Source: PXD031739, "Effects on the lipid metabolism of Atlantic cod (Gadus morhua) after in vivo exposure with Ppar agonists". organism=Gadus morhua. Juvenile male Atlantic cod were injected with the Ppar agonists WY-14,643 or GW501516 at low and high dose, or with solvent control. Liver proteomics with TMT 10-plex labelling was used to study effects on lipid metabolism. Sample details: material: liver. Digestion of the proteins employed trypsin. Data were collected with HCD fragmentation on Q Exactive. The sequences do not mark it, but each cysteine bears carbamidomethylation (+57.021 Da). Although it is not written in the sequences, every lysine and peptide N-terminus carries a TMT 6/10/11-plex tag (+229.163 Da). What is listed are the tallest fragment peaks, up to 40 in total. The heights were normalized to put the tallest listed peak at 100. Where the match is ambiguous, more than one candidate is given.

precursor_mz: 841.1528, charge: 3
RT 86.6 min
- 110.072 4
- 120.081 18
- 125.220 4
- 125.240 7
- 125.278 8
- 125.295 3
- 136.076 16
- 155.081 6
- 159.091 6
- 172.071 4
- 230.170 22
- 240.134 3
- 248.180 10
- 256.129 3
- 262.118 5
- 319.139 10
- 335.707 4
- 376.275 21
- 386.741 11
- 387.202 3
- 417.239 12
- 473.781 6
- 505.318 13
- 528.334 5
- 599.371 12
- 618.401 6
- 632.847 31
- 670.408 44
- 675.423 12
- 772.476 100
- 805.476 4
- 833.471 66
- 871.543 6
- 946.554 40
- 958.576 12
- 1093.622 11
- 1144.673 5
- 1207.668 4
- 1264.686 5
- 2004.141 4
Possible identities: {"ALNAAYIFNGLSVSVPGLEK": 0.99}
Intensity explained: 81%
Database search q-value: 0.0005
Order not fixed by the main ion series: A1-N3, S12-V13
Marked peaks: 120.081 = imm(F) | 136.076 = imm(Y) | 155.081 = PG internal | 172.071 = NG internal | 230.170 = tag ion | 262.118 = FN internal | 319.139 = FNG internal | 376.275 = y1 | 386.741 = y5++ | 505.318 = y2 | 528.334 = b3 | 599.371 = b4 | 618.401 = y3 | 670.408 = b5 | 675.423 = y4 | 772.476 = y5 | 805.476 = a6 | 833.471 = b6 | 871.543 = y6 | 946.554 = b7 | 958.576 = y7 | 1093.622 = b8 | 1144.673 = y9 | 1207.668 = b9 | 1264.686 = b10